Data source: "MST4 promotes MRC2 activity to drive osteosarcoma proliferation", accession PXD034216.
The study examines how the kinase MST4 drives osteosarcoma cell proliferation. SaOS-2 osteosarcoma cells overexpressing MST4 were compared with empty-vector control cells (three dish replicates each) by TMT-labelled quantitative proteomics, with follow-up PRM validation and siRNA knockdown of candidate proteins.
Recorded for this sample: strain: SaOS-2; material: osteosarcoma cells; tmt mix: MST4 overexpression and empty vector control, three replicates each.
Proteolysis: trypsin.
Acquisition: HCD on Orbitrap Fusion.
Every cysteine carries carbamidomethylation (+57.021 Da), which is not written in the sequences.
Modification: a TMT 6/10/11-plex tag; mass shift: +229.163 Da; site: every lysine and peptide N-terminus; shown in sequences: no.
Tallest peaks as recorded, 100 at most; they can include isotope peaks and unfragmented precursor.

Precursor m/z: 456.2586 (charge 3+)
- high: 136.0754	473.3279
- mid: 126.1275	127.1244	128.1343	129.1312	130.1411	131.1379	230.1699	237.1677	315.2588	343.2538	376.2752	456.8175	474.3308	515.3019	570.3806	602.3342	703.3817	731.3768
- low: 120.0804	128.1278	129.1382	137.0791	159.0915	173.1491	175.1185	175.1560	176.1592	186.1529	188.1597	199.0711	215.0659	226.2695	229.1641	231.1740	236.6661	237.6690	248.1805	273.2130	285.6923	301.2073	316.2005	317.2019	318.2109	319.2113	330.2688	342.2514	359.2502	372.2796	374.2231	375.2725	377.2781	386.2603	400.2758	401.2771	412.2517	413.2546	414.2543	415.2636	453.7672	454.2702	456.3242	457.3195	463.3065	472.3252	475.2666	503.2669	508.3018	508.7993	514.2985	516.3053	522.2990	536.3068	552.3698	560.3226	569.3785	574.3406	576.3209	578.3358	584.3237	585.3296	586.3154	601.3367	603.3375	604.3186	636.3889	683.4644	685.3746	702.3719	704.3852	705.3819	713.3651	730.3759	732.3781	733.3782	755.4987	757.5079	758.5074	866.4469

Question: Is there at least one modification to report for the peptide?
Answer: Modifications to report: none.

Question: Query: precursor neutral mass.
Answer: Take the m/z, subtract 1.00728, multiply what remains by 3, and you get 1365.754 Da.

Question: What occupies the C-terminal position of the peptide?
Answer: K, that is, lysine.

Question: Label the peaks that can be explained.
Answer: 136.0754 imm Y | 473.3279 y(2) | 376.2752 y(1) | 230.1699 tag ion | 731.3768 b(5) | 515.3019 b(3) | 126.1275 tag reporter | 127.1244 tag reporter | 237.1677 y(2)²⁺ | 130.1411 tag reporter | 128.1343 tag reporter | 129.1312 tag reporter | 703.3817 a(5) | 131.1379 tag reporter | 602.3342 b(4) | 474.3308 y(2) isotope | 301.2073 b(1) | 732.3781 b(5) isotope | 584.3237 b(4)-H2O | 400.2758 b(2) | 137.0791 imm Y isotope | 704.3852 a(5) isotope | 516.3053 b(3) isotope | 377.2781 y(1) isotope | 237.6690 y(2)²⁺ isotope | 603.3375 b(4) isotope | 273.2130 a(1) | 574.3406 a(4) | 713.3651 b(5)-H2O | 372.2796 a(2) | 636.3889 y(3) | 585.3296 b(4)-H2O isotope | 231.1740 tag ion isotope | 128.1278 tag reporter | 401.2771 b(2) isotope | 129.1382 tag reporter | 359.2502 y(1)-NH3 | 733.3782 b(5) 2nd isotope

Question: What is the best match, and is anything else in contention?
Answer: AVDSEYPK
Confidence in the match: very high

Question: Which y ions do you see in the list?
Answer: y1, y2 and y3.

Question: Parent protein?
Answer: Matrix metalloproteinase-14 (MMP14, P50281), residues 444 to 451.